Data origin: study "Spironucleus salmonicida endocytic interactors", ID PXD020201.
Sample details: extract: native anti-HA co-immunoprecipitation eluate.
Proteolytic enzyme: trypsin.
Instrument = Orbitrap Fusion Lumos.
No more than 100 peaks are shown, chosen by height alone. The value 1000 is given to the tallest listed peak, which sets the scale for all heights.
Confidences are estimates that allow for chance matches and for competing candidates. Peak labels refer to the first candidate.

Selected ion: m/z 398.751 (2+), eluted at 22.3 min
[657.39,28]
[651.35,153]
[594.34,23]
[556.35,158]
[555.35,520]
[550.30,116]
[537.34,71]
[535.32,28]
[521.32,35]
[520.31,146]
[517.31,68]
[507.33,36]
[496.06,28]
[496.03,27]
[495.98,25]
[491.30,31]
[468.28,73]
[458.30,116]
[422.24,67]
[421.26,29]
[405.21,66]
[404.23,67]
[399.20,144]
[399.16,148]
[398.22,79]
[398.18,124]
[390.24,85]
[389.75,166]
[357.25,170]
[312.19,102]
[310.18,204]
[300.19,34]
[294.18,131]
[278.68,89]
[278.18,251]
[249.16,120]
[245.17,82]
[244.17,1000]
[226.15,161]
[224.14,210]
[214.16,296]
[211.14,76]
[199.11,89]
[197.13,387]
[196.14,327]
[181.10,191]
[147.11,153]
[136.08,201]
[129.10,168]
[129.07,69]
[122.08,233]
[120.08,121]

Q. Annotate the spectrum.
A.
* 147.11 = y1 +K
* 244.17 = y2 +P
* 357.25 = y3 +I
* 458.30 = y4 +T
* 555.35 = y5 +P
* 278.18 = y5++
* 129.10 = y1-H2O
* 226.15 = y2-H2O
* 537.34 = y5-H2O
* 224.14 = b2-H2O
* 422.24 = b4-H2O
* 535.32 = b5-H2O
* 214.16 = a2
* 389.75 = precursor-H2O++
* 181.10 = internal-PT-H2O
* 199.11 = internal-PT
* 211.14 = internal-LP
* 294.18 = internal-LPT-H2O
* 312.19 = internal-LPT
* 245.17 = y2 iso1
* 278.68 = y5++ iso1
* 390.24 = precursor-H2O++ iso1
* 556.35 = y5 iso1

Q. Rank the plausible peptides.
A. QLPTIPK (firm, 99%)

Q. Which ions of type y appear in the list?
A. y1, y2, y3, y4 and y5.